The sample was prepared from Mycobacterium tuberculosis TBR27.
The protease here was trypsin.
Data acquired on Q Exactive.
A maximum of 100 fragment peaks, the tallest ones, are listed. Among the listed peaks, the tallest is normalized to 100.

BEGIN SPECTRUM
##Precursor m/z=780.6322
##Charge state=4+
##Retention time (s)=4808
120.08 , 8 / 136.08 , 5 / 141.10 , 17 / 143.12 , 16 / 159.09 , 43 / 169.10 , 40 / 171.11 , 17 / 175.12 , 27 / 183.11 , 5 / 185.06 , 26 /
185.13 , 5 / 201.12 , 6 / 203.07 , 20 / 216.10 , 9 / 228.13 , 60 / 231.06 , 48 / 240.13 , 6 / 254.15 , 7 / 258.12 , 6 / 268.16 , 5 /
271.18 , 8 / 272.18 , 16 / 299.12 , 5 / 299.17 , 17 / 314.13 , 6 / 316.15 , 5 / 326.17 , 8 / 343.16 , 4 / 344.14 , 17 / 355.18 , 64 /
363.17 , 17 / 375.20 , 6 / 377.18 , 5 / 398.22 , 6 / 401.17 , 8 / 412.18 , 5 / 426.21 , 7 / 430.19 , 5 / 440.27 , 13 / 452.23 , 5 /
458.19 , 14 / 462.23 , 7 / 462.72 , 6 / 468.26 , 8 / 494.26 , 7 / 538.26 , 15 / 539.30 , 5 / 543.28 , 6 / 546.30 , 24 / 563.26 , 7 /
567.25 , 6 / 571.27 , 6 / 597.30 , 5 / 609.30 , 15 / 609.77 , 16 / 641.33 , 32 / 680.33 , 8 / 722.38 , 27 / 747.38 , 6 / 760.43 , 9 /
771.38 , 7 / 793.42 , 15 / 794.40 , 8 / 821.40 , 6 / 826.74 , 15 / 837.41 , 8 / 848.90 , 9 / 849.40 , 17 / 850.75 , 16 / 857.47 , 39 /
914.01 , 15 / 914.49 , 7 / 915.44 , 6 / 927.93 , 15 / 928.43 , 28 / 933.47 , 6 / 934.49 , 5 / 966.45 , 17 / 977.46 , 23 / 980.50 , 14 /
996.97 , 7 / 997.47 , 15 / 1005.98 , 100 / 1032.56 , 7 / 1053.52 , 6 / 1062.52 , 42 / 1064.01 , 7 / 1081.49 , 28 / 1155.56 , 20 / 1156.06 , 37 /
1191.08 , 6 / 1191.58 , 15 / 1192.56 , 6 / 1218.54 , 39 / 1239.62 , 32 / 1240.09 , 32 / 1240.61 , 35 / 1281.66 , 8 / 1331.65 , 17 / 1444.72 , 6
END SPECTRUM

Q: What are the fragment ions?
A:
175.12	y1
375.20	y3
538.26	y4
609.30	y5
722.38	y6
837.41	y7
966.45	y8
1081.49	y9
1218.54	y10
609.77	y10^2+
1331.65	y11
1444.72	y12
848.90	y14^2+
927.93	y16^2+
977.46	y17^2+
1005.98	y18^2+
1062.52	y19^2+
1155.56	y20^2+
1191.08	y21^2+
794.40	y21^3+
1239.62	y22^2+
826.74	y22^3+
231.06	b2
344.14	b3
401.17	b4
458.19	b5
571.27	b6
771.38	y13-H2O^2+
996.97	y18-H2O^2+
997.47	y18-NH3^2+
1053.52	y19-H2O^2+
203.07	a2
316.15	a3
430.19	a5
543.28	a6
141.10	internal AP-CO
143.12	internal LG-CO
169.10	internal AP
171.11	internal LG
185.13	internal LA
228.13	internal LGG
240.13	internal APA
258.12	internal AW
299.17	internal GGLA
343.16	internal DLGG
355.18	internal PAW
426.21	internal APAW
468.26	internal PAWI
136.08	immonium Y
159.09	immonium W
849.40	y14^2+ isotope
928.43	y16^2+ isotope
1156.06	y20^2+ isotope
1191.58	y21^2+ isotope

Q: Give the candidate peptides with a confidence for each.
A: DDLGGLAPAWIGVGTHDLLHDEDLAYAER
Assignment confidence: almost certain, 99%

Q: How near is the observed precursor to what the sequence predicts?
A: The calculated m/z is 780.6322, so the error is 0.0 ppm.

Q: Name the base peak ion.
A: Identity of m/z 1005.98: y18^2+ - the last 18 residues (GVGTHDLLHDEDLAYAER), charge 2+.

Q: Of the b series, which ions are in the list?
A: b2, b3, b4, b5 and b6.

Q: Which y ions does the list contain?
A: y1, y3, y4, y5, y6, y7, y8, y9, y10, y11, y12, y14, y16, y17, y18, y19, y20, y21 and y22.